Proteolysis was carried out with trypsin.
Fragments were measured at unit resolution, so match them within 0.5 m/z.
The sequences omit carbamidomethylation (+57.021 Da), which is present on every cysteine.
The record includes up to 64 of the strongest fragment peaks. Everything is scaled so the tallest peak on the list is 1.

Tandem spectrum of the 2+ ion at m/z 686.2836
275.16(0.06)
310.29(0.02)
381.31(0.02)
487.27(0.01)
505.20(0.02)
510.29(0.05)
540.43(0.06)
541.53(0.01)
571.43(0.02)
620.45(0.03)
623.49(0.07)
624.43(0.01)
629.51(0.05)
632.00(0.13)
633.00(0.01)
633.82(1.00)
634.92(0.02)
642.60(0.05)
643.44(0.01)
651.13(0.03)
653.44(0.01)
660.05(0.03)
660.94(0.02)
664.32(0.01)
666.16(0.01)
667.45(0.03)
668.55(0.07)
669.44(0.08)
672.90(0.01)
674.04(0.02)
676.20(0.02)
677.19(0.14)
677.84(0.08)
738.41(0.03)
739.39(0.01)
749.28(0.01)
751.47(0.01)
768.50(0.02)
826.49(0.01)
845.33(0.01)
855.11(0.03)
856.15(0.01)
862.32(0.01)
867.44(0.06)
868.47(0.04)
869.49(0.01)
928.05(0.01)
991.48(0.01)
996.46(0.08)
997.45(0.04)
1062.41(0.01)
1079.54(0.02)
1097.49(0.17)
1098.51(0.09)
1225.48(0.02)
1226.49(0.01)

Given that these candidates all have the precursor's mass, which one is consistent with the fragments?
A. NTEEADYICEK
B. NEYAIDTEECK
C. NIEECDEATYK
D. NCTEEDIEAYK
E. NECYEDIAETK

D fits best.

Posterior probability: 90%
Peak labels:
381.31: y3
510.29: y4
623.49: y5
738.41: y6
867.44: y7
996.46: y8
1097.49: y9
629.51: y10^2+
275.16: b2
749.28: b6
540.43: y9-H2O^2+
620.45: y10-H2O^2+
677.19: precursor-H2O^2+
624.43: y5 iso1
739.39: y6 iso1
997.45: y8 iso1
1098.51: y9 iso1